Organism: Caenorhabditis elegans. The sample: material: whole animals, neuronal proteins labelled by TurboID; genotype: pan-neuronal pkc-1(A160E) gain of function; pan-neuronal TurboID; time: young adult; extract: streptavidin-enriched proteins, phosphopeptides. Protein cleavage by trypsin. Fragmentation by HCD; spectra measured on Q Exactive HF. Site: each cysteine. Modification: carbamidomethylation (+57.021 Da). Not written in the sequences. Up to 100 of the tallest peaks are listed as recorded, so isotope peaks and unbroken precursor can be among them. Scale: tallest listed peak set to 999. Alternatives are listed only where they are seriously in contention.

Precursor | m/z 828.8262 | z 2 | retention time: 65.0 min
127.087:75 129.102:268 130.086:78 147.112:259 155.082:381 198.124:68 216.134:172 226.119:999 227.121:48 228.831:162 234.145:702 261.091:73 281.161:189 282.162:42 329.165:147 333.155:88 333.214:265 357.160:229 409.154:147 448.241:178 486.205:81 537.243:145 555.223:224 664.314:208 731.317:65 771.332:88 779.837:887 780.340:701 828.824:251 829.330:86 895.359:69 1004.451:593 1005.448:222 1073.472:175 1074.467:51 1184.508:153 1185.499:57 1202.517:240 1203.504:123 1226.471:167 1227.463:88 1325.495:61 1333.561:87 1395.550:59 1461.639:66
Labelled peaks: 226.119: b3+; 779.837: parent-H3PO4++; 234.145: y2+; 780.340: parent-H3PO4++ isotope; 1004.451: y9+; 155.082: b2+; 129.102: y1-H2O+; 333.214: y3+; 147.112: y1+; 828.824: parent++; 1202.517: y11-H3PO4+; 357.160: b4+; 555.223: b6-H3PO4+; 1005.448: y9+ isotope; 664.314: y6+; 448.241: y4+; 1073.472: y10-H3PO4+; 216.134: y2-H2O+; 1226.471: b12-H3PO4+; 329.165: a4+; 537.243: y10-H3PO4++; 1333.561: y12-H3PO4+; 829.330: parent++ isotope; 486.205: b5+; 130.086: y1-NH3+; 127.087: a2+; 261.091: int(ME); 895.359: b9-H3PO4+; 198.124: a3+; 731.317: y14-H3PO4++; 1074.467: y10-H3PO4+ isotope; 227.121: b3+ isotope
Peptide matches: {"PGAMES(+79.97)PNESEDVSK": 0.99}
Mods: phosphorylation on S6 | Precursor error: -0.5 ppm | Intensity explained: 86% | Cleavages seen: 10 of 14 | Protein match: Protein MAK10 homolog (natc-1, O17003) | Neutral mass: 1655.638 Da | Residues the ladder does not order: P1-G2, P7-E9, S10-E11